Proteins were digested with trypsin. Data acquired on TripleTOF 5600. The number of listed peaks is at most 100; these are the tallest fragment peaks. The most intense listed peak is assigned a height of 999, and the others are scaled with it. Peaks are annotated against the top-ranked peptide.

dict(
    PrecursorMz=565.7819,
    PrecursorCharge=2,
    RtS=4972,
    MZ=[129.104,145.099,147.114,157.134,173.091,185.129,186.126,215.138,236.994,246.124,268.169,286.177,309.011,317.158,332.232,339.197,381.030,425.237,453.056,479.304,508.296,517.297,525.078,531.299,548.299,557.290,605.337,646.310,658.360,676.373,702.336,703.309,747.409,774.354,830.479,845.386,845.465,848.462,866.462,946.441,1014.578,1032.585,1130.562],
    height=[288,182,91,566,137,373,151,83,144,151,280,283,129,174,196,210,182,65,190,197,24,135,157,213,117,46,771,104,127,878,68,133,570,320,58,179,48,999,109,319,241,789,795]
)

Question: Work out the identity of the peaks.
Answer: y(1) = 147.11 | y(3) = 332.23 | y(4) = 479.30 | y(6) = 703.31 | y(7) = 774.35 | y(8) = 845.39 | y(9) = 946.44 | b(2) = 185.13 | b(3) = 286.18 | y(1)-18 = 129.10 | y(6)-98 = 605.34 | y(7)-98 = 676.37 | y(8)-98 = 747.41 | y(9)-98 = 848.46 | b(3)-18 = 268.17 | b(4)-18 = 339.20 | a(2) = 157.13 | parent = 1130.56 | internal TA-28 = 145.10 | internal TA = 173.09 | internal GK = 186.13 | internal LT = 215.14

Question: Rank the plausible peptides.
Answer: ALTAAGS(ph)FGKK
Est. probability: 0.99